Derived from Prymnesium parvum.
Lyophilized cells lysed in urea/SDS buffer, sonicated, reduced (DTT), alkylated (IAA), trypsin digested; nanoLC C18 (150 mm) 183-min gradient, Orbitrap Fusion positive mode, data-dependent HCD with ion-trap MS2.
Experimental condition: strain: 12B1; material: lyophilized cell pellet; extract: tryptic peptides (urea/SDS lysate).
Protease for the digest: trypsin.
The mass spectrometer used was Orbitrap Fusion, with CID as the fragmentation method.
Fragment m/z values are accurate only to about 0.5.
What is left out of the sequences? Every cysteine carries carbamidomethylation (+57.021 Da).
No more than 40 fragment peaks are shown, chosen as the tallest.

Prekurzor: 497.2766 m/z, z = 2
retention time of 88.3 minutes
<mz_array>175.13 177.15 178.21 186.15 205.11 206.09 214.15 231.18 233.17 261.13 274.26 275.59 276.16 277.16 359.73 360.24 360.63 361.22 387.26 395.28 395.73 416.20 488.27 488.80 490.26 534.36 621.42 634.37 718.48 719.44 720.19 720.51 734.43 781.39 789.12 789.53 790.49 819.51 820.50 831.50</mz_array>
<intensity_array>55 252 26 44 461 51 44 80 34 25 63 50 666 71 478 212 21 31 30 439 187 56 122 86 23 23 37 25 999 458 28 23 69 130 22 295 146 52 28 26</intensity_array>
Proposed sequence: GFAPSFLVR
Posterior probability: 0.99
Next best: none
Matched intensity: 77%; Bonds covered: 7 of 8; Protein match: Uncharacterized protein (AB1Y20_011637, A0AB34IIS2); Species: Prymnesium parvum; Order taken from the database: G1-F2
Peaks accounted for:
mz,ion
718.48,y6
276.16,b3
359.73,y6++
205.11,b2
719.44,y6 isotope
395.28,y7++
789.53,y7
177.15,a2
790.49,y7 isotope
488.27,parent-H2O++
274.26,y2
175.13,y1
819.51,b8
621.42,y5
387.26,y3
820.50,b8 isotope
534.36,y4